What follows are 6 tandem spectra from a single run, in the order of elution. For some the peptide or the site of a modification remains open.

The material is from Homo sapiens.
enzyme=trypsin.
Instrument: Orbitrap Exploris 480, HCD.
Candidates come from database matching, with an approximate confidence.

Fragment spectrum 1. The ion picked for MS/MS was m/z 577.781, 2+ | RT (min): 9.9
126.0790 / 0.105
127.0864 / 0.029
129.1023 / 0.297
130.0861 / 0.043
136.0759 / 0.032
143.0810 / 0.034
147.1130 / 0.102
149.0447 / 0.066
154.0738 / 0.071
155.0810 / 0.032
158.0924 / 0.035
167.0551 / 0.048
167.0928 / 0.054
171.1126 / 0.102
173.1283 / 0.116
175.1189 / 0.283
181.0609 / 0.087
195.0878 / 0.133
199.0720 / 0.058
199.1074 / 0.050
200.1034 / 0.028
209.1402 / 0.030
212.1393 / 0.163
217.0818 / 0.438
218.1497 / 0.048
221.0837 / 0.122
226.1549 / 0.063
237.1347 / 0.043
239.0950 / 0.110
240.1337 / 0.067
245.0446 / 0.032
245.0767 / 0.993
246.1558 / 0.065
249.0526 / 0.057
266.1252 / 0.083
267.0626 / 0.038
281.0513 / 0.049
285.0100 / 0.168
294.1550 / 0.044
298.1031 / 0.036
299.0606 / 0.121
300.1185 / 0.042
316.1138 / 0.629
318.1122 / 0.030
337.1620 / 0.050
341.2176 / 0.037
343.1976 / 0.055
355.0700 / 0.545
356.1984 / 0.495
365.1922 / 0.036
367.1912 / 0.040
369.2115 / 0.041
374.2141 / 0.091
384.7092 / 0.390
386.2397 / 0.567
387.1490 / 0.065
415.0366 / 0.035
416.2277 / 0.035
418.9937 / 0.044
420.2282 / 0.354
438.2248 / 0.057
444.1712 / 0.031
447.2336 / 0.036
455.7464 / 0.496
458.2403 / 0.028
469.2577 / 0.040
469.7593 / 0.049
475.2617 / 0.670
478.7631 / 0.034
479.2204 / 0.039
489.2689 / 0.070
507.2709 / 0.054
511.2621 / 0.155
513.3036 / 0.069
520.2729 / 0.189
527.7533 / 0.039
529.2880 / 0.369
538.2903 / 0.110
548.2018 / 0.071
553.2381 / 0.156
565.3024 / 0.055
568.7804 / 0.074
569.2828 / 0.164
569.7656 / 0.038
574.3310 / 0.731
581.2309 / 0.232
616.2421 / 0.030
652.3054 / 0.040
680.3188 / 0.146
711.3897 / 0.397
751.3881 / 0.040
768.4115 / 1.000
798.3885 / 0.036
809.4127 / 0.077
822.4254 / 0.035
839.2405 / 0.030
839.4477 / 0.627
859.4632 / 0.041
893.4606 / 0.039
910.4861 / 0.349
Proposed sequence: DEAAGHVTQAR, probability 99%
Modifications: none
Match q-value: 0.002
Residues the ladder does not order: none
Ion assignments: [(175.1189, "y1"), (246.1558, "y2"), (374.2141, "y3"), (475.2617, "y4"), (574.3310, "y5"), (711.3897, "y6"), (356.1984, "y6^2"), (768.4115, "y7"), (384.7092, "y7^2"), (839.4477, "y8"), (420.2282, "y8^2"), (910.4861, "y9"), (455.7464, "y9^2"), (520.2729, "y10^2"), (245.0767, "b2"), (316.1138, "b3"), (387.1490, "b4"), (444.1712, "b5"), (581.2309, "b6"), (158.0924, "y1-NH3"), (458.2403, "y4-NH3"), (751.3881, "y7-NH3"), (822.4254, "y8-NH3"), (893.4606, "y9-NH3"), (447.2336, "y9-NH3^2"), (511.2621, "y10-H2O^2"), (298.1031, "b3-H2O"), (217.0818, "a2"), (553.2381, "a6"), (568.7804, "precursor-H2O^2"), (143.0810, "internal AA"), (167.0928, "internal GH-CO"), (195.0878, "internal GH"), (200.1034, "internal QA"), (209.1402, "internal HV-CO"), (237.1347, "internal HV"), (266.1252, "internal AGH"), (294.1550, "internal GHV"), (337.1620, "internal AAGH"), (365.1922, "internal AGHV")]

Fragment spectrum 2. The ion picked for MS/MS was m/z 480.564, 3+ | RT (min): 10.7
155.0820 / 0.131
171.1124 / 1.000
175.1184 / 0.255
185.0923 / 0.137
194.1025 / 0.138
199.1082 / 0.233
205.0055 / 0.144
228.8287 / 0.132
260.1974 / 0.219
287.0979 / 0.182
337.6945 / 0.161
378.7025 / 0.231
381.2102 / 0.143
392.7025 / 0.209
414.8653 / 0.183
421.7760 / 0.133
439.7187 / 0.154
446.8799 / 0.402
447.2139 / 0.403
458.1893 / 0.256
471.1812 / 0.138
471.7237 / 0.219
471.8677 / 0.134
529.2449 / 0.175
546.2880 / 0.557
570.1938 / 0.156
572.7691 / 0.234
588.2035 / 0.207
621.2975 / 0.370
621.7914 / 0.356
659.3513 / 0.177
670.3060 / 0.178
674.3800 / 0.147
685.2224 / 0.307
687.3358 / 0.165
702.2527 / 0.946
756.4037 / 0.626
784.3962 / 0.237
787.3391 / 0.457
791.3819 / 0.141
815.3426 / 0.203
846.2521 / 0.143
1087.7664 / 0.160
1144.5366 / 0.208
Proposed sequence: TPPSS[Formyl]GEPPKSGDR, probability 30%; or TPPS[Formyl]SGEPPKSGDR, probability 5%
Ion assignments under the best match: [(175.1184, "y1"), (659.3513, "y6"), (756.4037, "y7"), (378.7025, "y7^2"), (529.2449, "y10^2"), (1144.5366, "y11"), (572.7691, "y11^2"), (621.2975, "y12^2"), (446.8799, "y13^3"), (199.1082, "b2"), (171.1124, "a2"), (447.2139, "y13^3 M+1")]

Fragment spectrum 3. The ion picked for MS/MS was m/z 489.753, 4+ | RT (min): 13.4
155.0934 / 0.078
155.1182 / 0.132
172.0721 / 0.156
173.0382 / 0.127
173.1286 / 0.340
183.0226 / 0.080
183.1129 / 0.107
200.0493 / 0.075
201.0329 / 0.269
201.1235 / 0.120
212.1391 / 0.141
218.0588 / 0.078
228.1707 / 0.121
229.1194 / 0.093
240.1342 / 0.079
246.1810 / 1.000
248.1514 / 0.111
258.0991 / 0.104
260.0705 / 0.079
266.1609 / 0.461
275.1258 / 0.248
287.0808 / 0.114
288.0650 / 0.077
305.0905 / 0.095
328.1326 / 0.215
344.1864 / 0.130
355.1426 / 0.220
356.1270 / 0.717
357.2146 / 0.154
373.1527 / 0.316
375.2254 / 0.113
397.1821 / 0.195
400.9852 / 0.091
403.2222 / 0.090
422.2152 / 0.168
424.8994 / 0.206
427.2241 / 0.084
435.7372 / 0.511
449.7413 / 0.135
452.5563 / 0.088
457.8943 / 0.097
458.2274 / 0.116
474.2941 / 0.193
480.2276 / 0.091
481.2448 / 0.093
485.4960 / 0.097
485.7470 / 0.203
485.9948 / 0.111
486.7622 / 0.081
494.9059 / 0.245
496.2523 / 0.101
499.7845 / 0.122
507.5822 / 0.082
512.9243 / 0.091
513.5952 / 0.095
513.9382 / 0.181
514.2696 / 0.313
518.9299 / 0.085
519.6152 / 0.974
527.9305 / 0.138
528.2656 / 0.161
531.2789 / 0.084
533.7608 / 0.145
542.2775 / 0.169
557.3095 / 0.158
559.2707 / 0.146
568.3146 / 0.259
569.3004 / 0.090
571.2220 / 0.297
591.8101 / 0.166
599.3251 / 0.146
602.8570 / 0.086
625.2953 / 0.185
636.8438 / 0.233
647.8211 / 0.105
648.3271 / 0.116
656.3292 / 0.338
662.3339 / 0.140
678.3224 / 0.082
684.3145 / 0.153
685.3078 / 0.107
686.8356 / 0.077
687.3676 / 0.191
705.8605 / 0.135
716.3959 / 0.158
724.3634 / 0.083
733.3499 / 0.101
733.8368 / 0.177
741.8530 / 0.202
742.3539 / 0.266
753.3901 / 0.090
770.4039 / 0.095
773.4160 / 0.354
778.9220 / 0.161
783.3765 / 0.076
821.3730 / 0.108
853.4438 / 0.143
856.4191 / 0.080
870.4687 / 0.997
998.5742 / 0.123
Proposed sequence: C[Carbamidomethyl]GS[Dehydrated]LGNIHHKPGGGQVEVK, probability 35%
Ion assignments: [(246.1810, "y2"), (375.2254, "y3"), (474.2941, "y4"), (716.3959, "y7"), (773.4160, "y8"), (870.4687, "y9"), (435.7372, "y9^2"), (998.5742, "y10"), (499.7845, "y10^2"), (568.3146, "y11^2"), (636.8438, "y12^2"), (424.8994, "y12^3"), (778.9220, "y15^2"), (519.6152, "y15^3"), (557.3095, "y16^3"), (599.3251, "y18^3"), (449.7413, "y18^4"), (218.0588, "b2"), (287.0808, "b3"), (684.3145, "b7"), (821.3730, "b8"), (741.8530, "b15^2"), (494.9059, "b15^3"), (527.9305, "b16^3"), (228.1707, "y2-H2O"), (357.2146, "y3-H2O"), (853.4438, "y9-NH3"), (427.2241, "y9-NH3^2"), (770.4039, "y15-NH3^2"), (200.0493, "b2-H2O"), (733.3499, "b15-NH3^2"), (485.4960, "precursor-NH3^4"), (155.1182, "internal S[Dehydrated]L-CO"), (172.0721, "internal GN"), (183.1129, "internal S[Dehydrated]L"), (201.1235, "internal VE-CO"), (229.1194, "internal VE"), (240.1342, "internal GS[Dehydrated]L"), (266.1609, "internal HK"), (275.1258, "internal HH"), (397.1821, "internal PGGGQ"), (403.2222, "internal HHK"), (422.2152, "internal GNIH"), (496.2523, "internal PGGGQV"), (485.7470, "precursor-NH3^4 M+1"), (485.9948, "precursor-NH3^4 M+2"), (528.2656, "b16^3 M+1"), (742.3539, "b15^2 M+1")]

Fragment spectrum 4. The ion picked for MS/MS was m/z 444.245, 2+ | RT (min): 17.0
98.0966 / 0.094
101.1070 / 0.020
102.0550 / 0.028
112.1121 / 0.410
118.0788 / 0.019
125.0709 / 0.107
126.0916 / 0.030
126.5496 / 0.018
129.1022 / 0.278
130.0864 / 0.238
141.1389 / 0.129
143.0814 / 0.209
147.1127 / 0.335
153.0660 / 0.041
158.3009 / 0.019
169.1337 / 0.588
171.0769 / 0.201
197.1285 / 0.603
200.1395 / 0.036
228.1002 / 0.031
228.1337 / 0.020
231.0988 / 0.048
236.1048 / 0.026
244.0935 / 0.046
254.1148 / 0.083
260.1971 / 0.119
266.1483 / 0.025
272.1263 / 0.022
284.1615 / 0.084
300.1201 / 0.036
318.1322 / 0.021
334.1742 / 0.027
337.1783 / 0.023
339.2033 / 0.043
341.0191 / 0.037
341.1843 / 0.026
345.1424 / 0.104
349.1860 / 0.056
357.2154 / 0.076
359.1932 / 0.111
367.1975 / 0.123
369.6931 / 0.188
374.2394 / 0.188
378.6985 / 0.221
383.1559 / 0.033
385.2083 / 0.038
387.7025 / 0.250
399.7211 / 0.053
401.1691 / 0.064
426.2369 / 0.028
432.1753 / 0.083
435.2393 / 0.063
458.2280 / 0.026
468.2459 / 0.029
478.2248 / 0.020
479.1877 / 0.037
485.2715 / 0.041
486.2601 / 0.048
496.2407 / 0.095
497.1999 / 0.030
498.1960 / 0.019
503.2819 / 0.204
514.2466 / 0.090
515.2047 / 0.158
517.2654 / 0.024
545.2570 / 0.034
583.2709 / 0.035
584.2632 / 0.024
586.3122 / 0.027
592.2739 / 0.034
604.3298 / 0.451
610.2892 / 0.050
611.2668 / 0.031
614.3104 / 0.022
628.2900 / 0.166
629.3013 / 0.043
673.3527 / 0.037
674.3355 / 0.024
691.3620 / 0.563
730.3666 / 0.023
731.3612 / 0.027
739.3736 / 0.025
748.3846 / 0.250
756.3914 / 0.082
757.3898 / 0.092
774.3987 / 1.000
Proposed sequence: [Delta:H(2)C(2)]-IGSTENLK, probability 65%
Ion assignments: [(147.1127, "y1"), (260.1971, "y2"), (374.2394, "y3"), (503.2819, "y4"), (604.3298, "y5"), (691.3620, "y6"), (748.3846, "y7"), (197.1285, "b2"), (284.1615, "b3"), (385.2083, "b4"), (514.2466, "b5"), (628.2900, "b6"), (129.1022, "y1-H2O"), (130.0864, "y1-NH3"), (357.2154, "y3-NH3"), (485.2715, "y4-H2O"), (486.2601, "y4-NH3"), (673.3527, "y6-H2O"), (674.3355, "y6-NH3"), (337.1783, "y6-H2O^2"), (730.3666, "y7-H2O"), (731.3612, "y7-NH3"), (266.1483, "b3-H2O"), (367.1975, "b4-H2O"), (496.2407, "b5-H2O"), (610.2892, "b6-H2O"), (611.2668, "b6-NH3"), (112.1121, "a1"), (169.1337, "a2"), (435.2393, "precursor-H2O^2"), (200.1395, "internal NL-CO"), (228.1337, "internal NL"), (231.0988, "internal TE"), (244.0935, "internal EN"), (300.1201, "internal STE-H2O"), (318.1322, "internal STE"), (345.1424, "internal TEN"), (432.1753, "internal STEN"), (458.2280, "internal TENL"), (101.1070, "imm(K)"), (102.0550, "imm(E)")]

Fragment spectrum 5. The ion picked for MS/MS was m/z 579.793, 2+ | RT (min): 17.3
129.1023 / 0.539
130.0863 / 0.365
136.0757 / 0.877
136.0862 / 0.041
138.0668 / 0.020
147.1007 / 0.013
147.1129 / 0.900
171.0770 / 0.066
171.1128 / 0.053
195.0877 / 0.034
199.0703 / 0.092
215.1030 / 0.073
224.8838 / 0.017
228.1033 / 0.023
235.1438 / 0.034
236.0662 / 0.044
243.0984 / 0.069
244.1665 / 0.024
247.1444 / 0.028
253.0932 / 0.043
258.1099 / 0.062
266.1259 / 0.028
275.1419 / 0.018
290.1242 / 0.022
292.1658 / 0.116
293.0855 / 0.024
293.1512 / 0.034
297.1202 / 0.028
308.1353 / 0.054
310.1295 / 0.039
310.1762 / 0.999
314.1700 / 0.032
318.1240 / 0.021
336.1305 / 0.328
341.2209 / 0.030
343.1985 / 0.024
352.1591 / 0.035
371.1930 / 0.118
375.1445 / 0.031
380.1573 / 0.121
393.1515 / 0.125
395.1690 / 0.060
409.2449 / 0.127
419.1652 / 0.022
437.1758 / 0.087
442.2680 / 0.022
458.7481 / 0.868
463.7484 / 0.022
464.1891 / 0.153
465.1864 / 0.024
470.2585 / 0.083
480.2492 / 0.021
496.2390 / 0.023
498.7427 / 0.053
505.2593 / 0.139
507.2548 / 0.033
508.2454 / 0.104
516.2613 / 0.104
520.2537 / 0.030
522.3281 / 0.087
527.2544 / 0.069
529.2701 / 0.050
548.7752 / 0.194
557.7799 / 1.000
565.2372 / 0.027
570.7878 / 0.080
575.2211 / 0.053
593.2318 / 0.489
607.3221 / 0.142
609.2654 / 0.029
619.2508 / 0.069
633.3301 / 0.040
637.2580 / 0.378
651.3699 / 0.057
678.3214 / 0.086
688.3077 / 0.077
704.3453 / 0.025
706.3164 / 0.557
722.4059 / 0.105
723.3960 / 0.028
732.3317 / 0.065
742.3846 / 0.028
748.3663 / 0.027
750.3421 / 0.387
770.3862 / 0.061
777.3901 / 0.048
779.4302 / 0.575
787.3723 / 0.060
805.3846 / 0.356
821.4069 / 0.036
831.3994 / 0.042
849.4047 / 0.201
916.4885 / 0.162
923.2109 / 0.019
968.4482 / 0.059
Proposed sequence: [Delta:H(2)C(2)]-TDHGAEIVYK, probability 85%
Modifications: an acetaldehyde adduct on the N-terminus
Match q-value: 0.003
Residues the ladder does not order: none
Ion assignments: [(147.1129, "y1"), (310.1762, "y2"), (409.2449, "y3"), (522.3281, "y4"), (651.3699, "y5"), (722.4059, "y6"), (779.4302, "y7"), (916.4885, "y8"), (458.7481, "y8^2"), (516.2613, "y9^2"), (243.0984, "b2"), (380.1573, "b3"), (437.1758, "b4"), (637.2580, "b6"), (750.3421, "b7"), (849.4047, "b8"), (129.1023, "y1-H2O"), (130.0863, "y1-NH3"), (292.1658, "y2-H2O"), (293.1512, "y2-NH3"), (507.2548, "y9-H2O^2"), (419.1652, "b4-H2O"), (619.2508, "b6-H2O"), (310.1295, "b6-H2O^2"), (732.3317, "b7-H2O"), (831.3994, "b8-H2O"), (215.1030, "a2"), (352.1591, "a3"), (609.2654, "a6"), (570.7878, "precursor-H2O^2"), (195.0877, "internal HG"), (253.0932, "internal DH"), (258.1099, "internal GAE"), (266.1259, "internal HGA"), (314.1700, "internal AEI"), (371.1930, "internal GAEI"), (395.1690, "internal HGAE"), (136.0757, "imm(Y)")]

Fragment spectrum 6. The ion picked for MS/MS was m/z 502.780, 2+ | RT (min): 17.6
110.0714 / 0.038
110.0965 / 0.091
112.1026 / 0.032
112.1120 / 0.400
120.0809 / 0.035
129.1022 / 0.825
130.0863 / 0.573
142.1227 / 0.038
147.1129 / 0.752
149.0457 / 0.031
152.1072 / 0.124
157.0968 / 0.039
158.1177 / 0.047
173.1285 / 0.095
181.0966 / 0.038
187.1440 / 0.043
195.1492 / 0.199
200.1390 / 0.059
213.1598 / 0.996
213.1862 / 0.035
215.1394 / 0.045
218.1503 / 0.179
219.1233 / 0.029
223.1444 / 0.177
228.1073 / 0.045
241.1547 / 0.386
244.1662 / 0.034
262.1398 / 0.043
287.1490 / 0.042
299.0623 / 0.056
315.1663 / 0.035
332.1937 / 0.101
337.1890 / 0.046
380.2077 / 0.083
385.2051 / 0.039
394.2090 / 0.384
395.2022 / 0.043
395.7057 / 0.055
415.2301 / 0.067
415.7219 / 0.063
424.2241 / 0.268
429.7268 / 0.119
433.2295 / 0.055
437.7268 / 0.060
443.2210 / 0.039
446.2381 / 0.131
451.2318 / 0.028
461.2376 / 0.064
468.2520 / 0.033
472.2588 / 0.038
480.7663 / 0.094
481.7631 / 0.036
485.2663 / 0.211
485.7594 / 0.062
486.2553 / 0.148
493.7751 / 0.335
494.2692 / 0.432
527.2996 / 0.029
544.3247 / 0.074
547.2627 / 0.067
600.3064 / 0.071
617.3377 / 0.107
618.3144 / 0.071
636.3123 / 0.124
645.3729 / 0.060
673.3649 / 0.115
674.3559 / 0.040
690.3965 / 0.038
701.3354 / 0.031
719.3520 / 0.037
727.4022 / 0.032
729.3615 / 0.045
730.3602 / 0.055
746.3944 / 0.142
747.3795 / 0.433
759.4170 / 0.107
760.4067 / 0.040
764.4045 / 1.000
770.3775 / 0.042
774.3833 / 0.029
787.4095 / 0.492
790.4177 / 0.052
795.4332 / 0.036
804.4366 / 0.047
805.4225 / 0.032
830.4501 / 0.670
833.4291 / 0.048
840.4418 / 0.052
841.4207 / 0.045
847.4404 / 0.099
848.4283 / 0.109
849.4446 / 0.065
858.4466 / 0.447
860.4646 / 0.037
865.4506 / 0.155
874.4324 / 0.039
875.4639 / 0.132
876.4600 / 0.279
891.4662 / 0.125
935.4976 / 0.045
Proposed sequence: [Delta:H(2)C(2)]-LTFRENAK, probability 90%
Modifications: an acetaldehyde adduct on the N-terminus
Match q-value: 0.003
Residues the ladder does not order: none
Ion assignments: [(147.1129, "y1"), (218.1503, "y2"), (332.1937, "y3"), (461.2376, "y4"), (617.3377, "y5"), (764.4045, "y6"), (865.4506, "y7"), (433.2295, "y7^2"), (241.1547, "b2"), (544.3247, "b4"), (673.3649, "b5"), (337.1890, "b5^2"), (787.4095, "b6"), (394.2090, "b6^2"), (858.4466, "b7"), (429.7268, "b7^2"), (129.1022, "y1-H2O"), (130.0863, "y1-NH3"), (200.1390, "y2-H2O"), (315.1663, "y3-NH3"), (443.2210, "y4-H2O"), (600.3064, "y5-NH3"), (746.3944, "y6-H2O"), (747.3795, "y6-NH3"), (847.4404, "y7-H2O"), (848.4283, "y7-NH3"), (424.2241, "y7-H2O^2"), (223.1444, "b2-H2O"), (527.2996, "b4-NH3"), (770.3775, "b6-NH3"), (385.2051, "b6-H2O^2"), (840.4418, "b7-H2O"), (841.4207, "b7-NH3"), (112.1120, "a1"), (213.1598, "a2"), (645.3729, "a5"), (759.4170, "a6"), (830.4501, "a7"), (493.7751, "precursor-H2O^2"), (494.2692, "precursor-NH3^2"), (547.2627, "internal FREN"), (120.0809, "imm(F)")]